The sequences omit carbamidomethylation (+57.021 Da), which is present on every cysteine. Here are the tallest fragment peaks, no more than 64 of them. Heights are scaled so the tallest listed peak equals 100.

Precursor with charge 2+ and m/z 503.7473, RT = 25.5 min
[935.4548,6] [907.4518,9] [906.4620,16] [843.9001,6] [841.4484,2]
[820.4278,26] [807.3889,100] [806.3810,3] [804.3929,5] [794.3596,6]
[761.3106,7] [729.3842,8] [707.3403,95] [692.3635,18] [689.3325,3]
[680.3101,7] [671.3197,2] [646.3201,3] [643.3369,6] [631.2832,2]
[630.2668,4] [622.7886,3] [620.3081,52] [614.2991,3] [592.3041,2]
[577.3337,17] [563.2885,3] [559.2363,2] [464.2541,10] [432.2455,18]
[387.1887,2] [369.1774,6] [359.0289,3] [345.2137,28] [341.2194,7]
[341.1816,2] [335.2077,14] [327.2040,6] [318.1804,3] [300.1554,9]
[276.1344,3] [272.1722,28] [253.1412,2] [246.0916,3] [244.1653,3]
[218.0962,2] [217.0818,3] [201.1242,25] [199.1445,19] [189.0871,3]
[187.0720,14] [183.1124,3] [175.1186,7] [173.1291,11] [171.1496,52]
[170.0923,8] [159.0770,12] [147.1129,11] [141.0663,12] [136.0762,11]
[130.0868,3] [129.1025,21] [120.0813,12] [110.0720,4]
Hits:
#1 ADLSGMSPTK [almost certain, 99%]
Modifications: none
Elemental formula: C41H71N11O16S
Share of listed intensity explained: 40%
Species: Homo sapiens
Observed mass: 1005.480 Da
Order not fixed by the main ion series: P8-T9
Assigned peaks: 129.1025 -> y1-18, 130.0868 -> y1-17, 147.1129 -> y1, 159.0770 -> a2, 187.0720 -> b2, 300.1554 -> b3, 327.2040 -> y3-18, 345.2137 -> y3, 369.1774 -> b4-18, 387.1887 -> b4, 432.2455 -> y4, 563.2885 -> y5, 620.3081 -> y6, 689.3325 -> y7-18, 707.3403 -> y7, 820.4278 -> y8, 935.4548 -> y9

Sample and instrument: The origin of the sample is Homo sapiens. Proteins were subjected to digestion with trypsin. Fragmentation type: HCD.